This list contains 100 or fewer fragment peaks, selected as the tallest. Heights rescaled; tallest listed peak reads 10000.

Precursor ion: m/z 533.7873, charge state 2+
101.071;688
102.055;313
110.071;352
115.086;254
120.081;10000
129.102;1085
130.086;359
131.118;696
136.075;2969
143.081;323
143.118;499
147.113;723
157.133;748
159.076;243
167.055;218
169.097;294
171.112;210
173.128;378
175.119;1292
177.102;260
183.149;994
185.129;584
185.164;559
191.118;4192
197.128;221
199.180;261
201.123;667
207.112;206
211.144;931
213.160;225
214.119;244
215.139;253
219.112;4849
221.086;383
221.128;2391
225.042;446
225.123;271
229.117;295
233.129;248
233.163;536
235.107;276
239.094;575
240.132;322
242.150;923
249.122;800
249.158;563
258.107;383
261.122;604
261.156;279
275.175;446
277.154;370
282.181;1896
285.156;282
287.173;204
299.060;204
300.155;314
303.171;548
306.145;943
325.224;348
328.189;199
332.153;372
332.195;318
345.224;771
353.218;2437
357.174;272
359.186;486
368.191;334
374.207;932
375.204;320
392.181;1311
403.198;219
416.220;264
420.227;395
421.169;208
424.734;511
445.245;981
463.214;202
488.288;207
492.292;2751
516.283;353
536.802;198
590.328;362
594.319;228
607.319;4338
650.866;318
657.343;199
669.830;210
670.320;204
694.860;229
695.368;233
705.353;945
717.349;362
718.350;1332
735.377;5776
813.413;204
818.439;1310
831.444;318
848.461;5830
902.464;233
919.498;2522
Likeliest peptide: FALQDFGLR
Confidence in the match: 0.99
Modifications: none
Theoretical neutral mass: 1065.5607 Da
Bonds covered: 7 of 8
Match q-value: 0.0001
Order not shown by the fragments: G7-L8
Identified fragments: immonium Q = 101.07 | immonium F = 120.08 | int GL-CO = 143.12 | int AL-CO = 157.13 | int GL = 171.11 | y(1) = 175.12 | int AL = 185.13 | a(2) = 191.12 | b(2) = 219.11 | int LQ = 242.15 | b(3) = 332.20 | y(3) = 345.22 | int LQD = 357.17 | y(6)-H2O++ = 359.19 | y(6)++ = 368.19 | y(7)-NH3++ = 416.22 | y(7)++ = 424.73 | y(4) = 492.29 | y(5) = 607.32 | y(6)-NH3 = 718.35 | y(6) = 735.38 | y(7) = 848.46 | y(8)-NH3 = 902.46 | y(8) = 919.50

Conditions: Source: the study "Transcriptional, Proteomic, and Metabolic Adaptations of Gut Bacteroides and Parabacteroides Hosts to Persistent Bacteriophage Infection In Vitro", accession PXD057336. Protein cleavage by trypsin. Instrument used: Orbitrap Exploris 480. Fragmentation used: HCD.